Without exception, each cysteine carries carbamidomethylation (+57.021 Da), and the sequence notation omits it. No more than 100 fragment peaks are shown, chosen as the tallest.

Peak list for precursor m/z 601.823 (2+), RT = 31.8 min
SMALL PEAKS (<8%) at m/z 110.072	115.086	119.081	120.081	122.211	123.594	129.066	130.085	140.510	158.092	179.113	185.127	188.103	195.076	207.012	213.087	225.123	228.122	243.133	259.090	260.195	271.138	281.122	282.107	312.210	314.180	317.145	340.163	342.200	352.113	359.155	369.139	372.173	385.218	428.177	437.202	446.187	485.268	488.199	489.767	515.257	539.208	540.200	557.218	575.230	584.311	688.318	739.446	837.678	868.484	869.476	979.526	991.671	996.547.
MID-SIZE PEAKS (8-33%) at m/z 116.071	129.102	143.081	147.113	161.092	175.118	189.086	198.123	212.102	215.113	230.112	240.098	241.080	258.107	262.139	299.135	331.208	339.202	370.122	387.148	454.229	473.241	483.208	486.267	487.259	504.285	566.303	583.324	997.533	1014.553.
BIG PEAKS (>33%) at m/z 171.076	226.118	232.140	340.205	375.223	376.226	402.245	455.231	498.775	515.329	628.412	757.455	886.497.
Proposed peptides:
1) STQEELLAVGR (confident, 99%)
Mods: none
Formula: C50H87N15O19
Theoretical neutral mass: 1201.6303 Da
Termini: one end was not made by the enzyme
Fragment annotation:
- 158.092: y1-17
- 161.092: a2
- 171.076: b2-18
- 175.118: y1
- 185.127: internal LA
- 189.086: b2
- 212.102: internal TQ-18
- 215.113: y2-17
- 225.123: internal EL-18
- 230.112: internal TQ
- 232.140: y2
- 240.098: internal QE-18
- 241.080: internal EE-18
- 243.133: internal EL
- 258.107: internal QE
- 259.090: internal EE
- 299.135: b3-18
- 314.180: y3-17
- 317.145: b3
- 331.208: y3
- 359.155: internal TQE
- 369.139: internal QEE-18
- 372.173: internal EEL
- 385.218: y4-17
- 387.148: internal QEE
- 402.245: y4
- 428.177: b4-18
- 446.187: b4
- 488.199: internal TQEE
- 498.775: y9-18^2
- 515.329: y5
- 557.218: b5-18
- 575.230: b5
- 628.412: y6
- 688.318: b6
- 739.446: y7-18
- 757.455: y7
- 868.484: y8-18
- 869.476: y8-17
- 886.497: y8
- 996.547: y9-18
- 997.533: y9-17
- 1014.553: y9

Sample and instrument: enzyme=trypsin. The instrument was Q Exactive, and the fragmentation method was HCD.